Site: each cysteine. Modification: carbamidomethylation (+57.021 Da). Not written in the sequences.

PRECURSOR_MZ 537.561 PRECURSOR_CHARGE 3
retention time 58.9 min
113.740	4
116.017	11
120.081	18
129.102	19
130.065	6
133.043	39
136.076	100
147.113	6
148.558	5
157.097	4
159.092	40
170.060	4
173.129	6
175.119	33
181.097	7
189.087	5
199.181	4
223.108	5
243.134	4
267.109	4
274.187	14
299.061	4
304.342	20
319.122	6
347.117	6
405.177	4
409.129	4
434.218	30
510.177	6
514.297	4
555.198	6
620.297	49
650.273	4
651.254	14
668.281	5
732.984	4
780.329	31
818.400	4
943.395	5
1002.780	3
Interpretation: QCHELYCWCVR
Match probability: 0.99
Other contenders: none
PTMs: only the fixed ones; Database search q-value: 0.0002; Neutral mass: 1609.661 Da; Order not shown by the fragments: Q1-E4
Peak labels:
133.043,imm. C(cam)
136.076,imm. Y
159.092,imm. W
175.119,y1
243.134,int. EL
267.109,int. HE
274.187,y2
319.122,int. CW-CO
347.117,int. CW
409.129,b3-NH3
434.218,y3
510.177,int. YCW
555.198,b4
620.297,y4
650.273,b5-H2O
651.254,b5-NH3
668.281,b5
780.329,y5
943.395,y6

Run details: The proteins were cleaved with trypsin. The instrument used was Q Exactive.